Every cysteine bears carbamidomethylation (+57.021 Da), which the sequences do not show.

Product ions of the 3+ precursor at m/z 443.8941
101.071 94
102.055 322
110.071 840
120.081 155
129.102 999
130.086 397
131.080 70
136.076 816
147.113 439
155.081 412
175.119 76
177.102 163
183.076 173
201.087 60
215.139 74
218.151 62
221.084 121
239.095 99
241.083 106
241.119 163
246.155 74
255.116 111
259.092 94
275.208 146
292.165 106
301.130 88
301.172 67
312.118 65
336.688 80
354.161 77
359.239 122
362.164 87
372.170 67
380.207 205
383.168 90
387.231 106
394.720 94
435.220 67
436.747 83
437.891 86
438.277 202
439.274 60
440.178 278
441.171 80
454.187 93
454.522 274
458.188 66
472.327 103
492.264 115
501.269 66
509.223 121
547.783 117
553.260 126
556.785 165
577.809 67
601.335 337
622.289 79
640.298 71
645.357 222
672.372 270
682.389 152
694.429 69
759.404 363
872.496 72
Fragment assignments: y1 147.113, y2 275.208, y3 438.277, y4 601.335, y4 2+ 301.172, y5 672.372, y5 2+ 336.688, y6 759.404, y6 2+ 380.207, y7 872.496, y7 2+ 436.747, y8 2+ 501.269, b4 458.188, y1-H2O 129.102, y1-NH3 130.086, y8-H2O 2+ 492.264, y9-H2O 2+ 556.785, b2-NH3 183.076, b3-NH3 312.118, b4-H2O 440.178, b5-H2O 553.260, b6-H2O 640.298, a1 101.071, parent-H2O 3+ 437.891, internal-AE 201.087, internal-EE-H2O 241.083, internal-EE 259.092, internal-YK 292.165, immonium E 102.055, immonium Y 136.076
Best candidate: QAEELSAYYKK (confidence 99%)
Modified residues: none | Molecular formula: C60H92N14O20 | Calculated mass: 1328.6612 Da | Precursor error: -0.6 ppm | Backbone bonds with an ion: 8 of 10 | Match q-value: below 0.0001

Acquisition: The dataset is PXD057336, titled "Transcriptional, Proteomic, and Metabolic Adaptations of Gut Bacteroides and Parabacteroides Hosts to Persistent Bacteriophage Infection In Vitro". Protease for the digest: trypsin. Peptides were fragmented with HCD and the spectra were recorded on Orbitrap Exploris 480.